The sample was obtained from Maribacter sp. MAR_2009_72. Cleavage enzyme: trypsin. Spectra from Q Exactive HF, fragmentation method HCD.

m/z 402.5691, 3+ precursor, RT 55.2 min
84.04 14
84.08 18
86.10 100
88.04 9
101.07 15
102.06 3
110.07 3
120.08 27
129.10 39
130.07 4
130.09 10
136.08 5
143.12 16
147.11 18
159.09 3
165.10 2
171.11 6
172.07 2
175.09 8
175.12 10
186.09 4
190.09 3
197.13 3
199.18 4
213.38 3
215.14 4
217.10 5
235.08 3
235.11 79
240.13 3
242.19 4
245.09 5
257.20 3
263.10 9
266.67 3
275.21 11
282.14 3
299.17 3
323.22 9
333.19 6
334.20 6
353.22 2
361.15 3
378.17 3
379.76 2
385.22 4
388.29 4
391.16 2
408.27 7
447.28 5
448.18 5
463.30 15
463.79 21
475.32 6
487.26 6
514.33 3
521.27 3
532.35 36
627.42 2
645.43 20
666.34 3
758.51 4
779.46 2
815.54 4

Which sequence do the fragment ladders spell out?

Charge 3+ and m/z 402.5691 put the neutral mass of the precursor at 1204.685 Da.

Starting from water plus a proton (19.018), the y series reads from the C-terminus:
y1 147.11: +128.09 = K
y2 275.21: +128.10 = K
y3 388.29: +113.08 = L/I
y4 475.32: +87.03 = S
y5 532.35: +57.03 = G
y6 645.43: +113.08 = L/I
y8 815.54: +170.11 = a gap consistent with A + V, or G + L/I
Step from the final y ion to the whole peptide (MH+): 390.15 = a gap, left open

The b ladder begins at 1.007 (a proton) and is read from the N-terminus:
b2 263.10: +262.09 = a gap consistent with D + F, or M + M
b3 391.16: +128.06 = Q
b4 448.18: +57.02 = G

The complement of y 645.43 lies 113.09 from b 448.18: L/I

From these steps alone: [262.09 Da]QGLLGSLKK. L stands for leucine or isoleucine, which have the same mass.

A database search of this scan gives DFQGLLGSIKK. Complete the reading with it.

262.09 = DF (calculated 262.095)
Peptide mass: 1204.682 Da (calculated).

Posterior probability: 99%
Annotation:
Imm-L/I 86.10
a2 235.11
y1-H2O 129.10
y5 532.35
Imm-F 120.08
y9-NH3++ 463.79
y6 645.43
Imm-K-NH3 84.08
y1 147.11
int GL-CO 143.12
Imm-Q 101.07
y9-H2O++ 463.30
Imm-Q-NH3 84.04
y2 275.21
y1-NH3 130.09
a1 88.04
y6++ 323.22
b2 263.10
y8++ 408.27
int GL 171.11
y4 475.32
b4 448.18
b2-H2O 245.09
y8 815.54
y3 388.29
int QG 186.09
int IK 242.19
int QGL 299.17
y2-H2O 257.20
y5++ 266.67
y5-H2O 514.33
b3 391.16
y7++ 379.76
y6-H2O 627.42